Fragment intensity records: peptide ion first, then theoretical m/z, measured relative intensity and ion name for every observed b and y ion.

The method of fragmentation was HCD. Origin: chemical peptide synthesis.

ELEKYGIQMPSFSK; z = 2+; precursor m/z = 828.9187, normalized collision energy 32
565.2980 → 100 y5
994.5026 → 71 y9
1157.5659 → 60 y10
696.3385 → 31 y6
234.1448 → 27 y2
643.3341 → 25 y11 2+
243.1339 → 23 b2
824.3971 → 20 y7
381.2133 → 18 y3
663.3348 → 15 b5
1285.6609 → 14 y11
937.4811 → 11 y8
147.1128 → 11 y1
372.1765 → 10 b3
468.2453 → 10 y4
707.8554 → 9 y12 2+
1092.5394 → 8 b9
833.4404 → 8 b7
720.3563 → 8 b6
1414.7035 → 7 y12
500.2715 → 6 b4
961.4989 → 6 b8
764.3974 → 2 y13 2+
481.2531 → 1 b8 2+

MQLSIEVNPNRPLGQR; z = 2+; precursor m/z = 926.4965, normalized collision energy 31
575.8256 → 100 y10 2+
260.1064 → 87 b2
175.1190 → 81 y1
570.3358 → 67 y5
373.1904 → 32 b3
1677.8741 → 30 b15
1282.6572 → 21 b11
796.9470 → 20 y14 2+
460.2224 → 15 b4
937.5327 → 14 y8
1051.5756 → 13 y9
1479.8026 → 13 y13
860.9763 → 10 y15 2+

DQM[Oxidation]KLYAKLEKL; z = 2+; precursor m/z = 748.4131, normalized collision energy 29
260.1969 → 100 y2
682.8658 → 100 b11 2+
244.0928 → 74 b2
864.5189 → 62 y7
977.6030 → 46 y8
391.1282 → 36 b3
626.8703 → 34 y10 2+
389.2395 → 34 y3
632.3073 → 33 b5
701.4556 → 33 y6
690.8996 → 32 y11 2+
502.3235 → 29 y4
1105.6980 → 25 y9
630.4185 → 25 y5
618.8183 → 23 b10 2+
1236.6293 → 22 b10
795.3705 → 18 b6
519.2231 → 17 b4
866.4077 → 15 b7
1107.5867 → 14 b9
994.5026 → 12 b8
1252.7334 → 8 y10
553.3526 → 6 y9 2+
554.2970 → 5 b9 2+
132.1019 → 3 y1

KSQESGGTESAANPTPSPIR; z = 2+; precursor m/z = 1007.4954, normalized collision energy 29
767.4410 → 100 y7
569.3406 → 65 y5
881.4839 → 45 y8
1110.5902 → 39 y11
952.5211 → 34 y9
1023.5582 → 26 y10
1247.5498 → 23 b13
385.2558 → 19 y3
904.4007 → 19 b9
473.2354 → 19 b4
1454.7234 → 19 y15
175.1190 → 18 y1
1239.6328 → 17 y12
1133.5070 → 16 b12
560.2675 → 15 b5
943.4479 → 15 y19 2+
775.3581 → 14 b8
344.1928 → 14 b3
1397.7019 → 10 y14
1541.7554 → 10 y16
1340.6804 → 9 y13
670.3882 → 8 y6
899.9319 → 8 y18 2+
991.4327 → 8 b10
617.2889 → 7 b6
1062.4698 → 6 b11
216.1343 → 6 b2
674.3104 → 5 b7
1445.6503 → 5 b15
472.2878 → 3 y4
771.3813 → 3 y16 2+

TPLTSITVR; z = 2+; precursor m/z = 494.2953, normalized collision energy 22
443.7715 → 100 y8 2+
676.3988 → 68 y6
789.4828 → 49 y7
575.3511 → 47 y5
199.1077 → 28 b2
312.1918 → 27 b3
413.2395 → 18 b4
395.2451 → 15 y7 2+
488.3191 → 11 y4
375.2350 → 10 y3
175.1190 → 4 y1
886.5356 → 4 y8
500.2715 → 3 b5
274.1874 → 2 y2
613.3555 → 2 b6
714.4033 → 2 b7

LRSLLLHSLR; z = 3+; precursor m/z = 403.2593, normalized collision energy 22
256.6506 → 100 y4 2+
375.2350 → 98 y3
512.2939 → 90 y4
583.3926 → 83 b5
696.4767 → 76 b6
417.2714 → 39 b7 2+
470.3085 → 30 b4
313.1927 → 24 y5 2+
625.3780 → 16 y5
288.2030 → 9 y2
460.7874 → 9 b8 2+
175.1190 → 8 y1
469.7927 → 6 y8 2+
292.2000 → 5 b5 2+
369.7347 → 4 y6 2+
357.2245 → 3 b3
517.3295 → 2 b9 2+
348.7420 → 2 b6 2+
270.1924 → 1 b2
738.4621 → 1 y6
426.2767 → 1 y7 2+

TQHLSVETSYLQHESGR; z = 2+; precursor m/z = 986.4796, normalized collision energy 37
367.1725 → 100 b3
1492.7026 → 62 y13
1306.6022 → 33 y11
1177.5596 → 28 y10
1605.7867 → 27 y14
585.2739 → 25 y5
1405.6707 → 19 y12
319.1725 → 16 y3
1076.5120 → 13 y9
448.2150 → 12 y4
480.2565 → 12 b4
826.4166 → 12 y7
713.3325 → 11 y6
175.1190 → 11 y1
989.4799 → 10 y8
567.2885 → 10 b5
230.1135 → 7 b2

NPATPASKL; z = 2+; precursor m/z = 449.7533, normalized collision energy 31
515.3188 → 100 y5
212.1030 → 36 b2
132.1019 → 30 y1
616.3665 → 30 y6
392.7318 → 29 y8 2+
347.2289 → 22 y3
418.2660 → 19 y4
260.1969 → 18 y2
283.1401 → 12 b3
687.4036 → 10 y7
258.1630 → 10 y5 2+
308.6869 → 3 y6 2+

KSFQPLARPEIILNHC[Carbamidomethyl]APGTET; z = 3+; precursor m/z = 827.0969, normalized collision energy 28
504.2300 → 100 y5
988.5304 → 78 b17 2+
995.0148 → 31 y18 2+
953.0118 → 25 b16 2+
872.9965 → 21 b15 2+
575.2672 → 17 y6
1176.0942 → 15 y21 2+
804.4670 → 9 b14 2+
1132.5782 → 9 y20 2+
120.0655 → 6 y1
747.4456 → 5 b13 2+
464.7718 → 5 b8 2+
690.9036 → 4 b12 2+
1180.6127 → 4 b21 2+
1065.5675 → 4 b19 2+
491.2613 → 4 b4
216.1343 → 4 b2
1059.0441 → 4 y19 2+
872.3567 → 3 y8
577.8195 → 3 b10 2+
363.2027 → 2 b3
634.3615 → 2 b11 2+
249.1081 → 2 y2
350.1558 → 2 y3
889.9464 → 2 y16 2+
1099.4836 → 2 y10
946.4883 → 1 y17 2+
407.1772 → 1 y4

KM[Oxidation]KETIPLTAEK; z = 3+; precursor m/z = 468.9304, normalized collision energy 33
658.3770 → 100 y6
329.6921 → 58 y6 2+
448.2402 → 55 y4
561.3243 → 30 y5
347.1925 → 19 y3
634.3229 → 12 b5
147.1128 → 12 y1
276.1554 → 8 y2
747.4069 → 7 b6
533.2752 → 5 b4
317.6651 → 4 b5 2+
404.2326 → 4 b3
374.2071 → 4 b6 2+
276.1376 → 3 b2
422.7335 → 2 b7 2+
771.4611 → 1 y7
479.2755 → 1 b8 2+
872.5088 → 1 y8
267.1412 → 1 b4 2+
386.2342 → 1 y7 2+
565.3268 → 1 y10 2+
1001.5513 → 1 y9
281.1658 → 1 y5 2+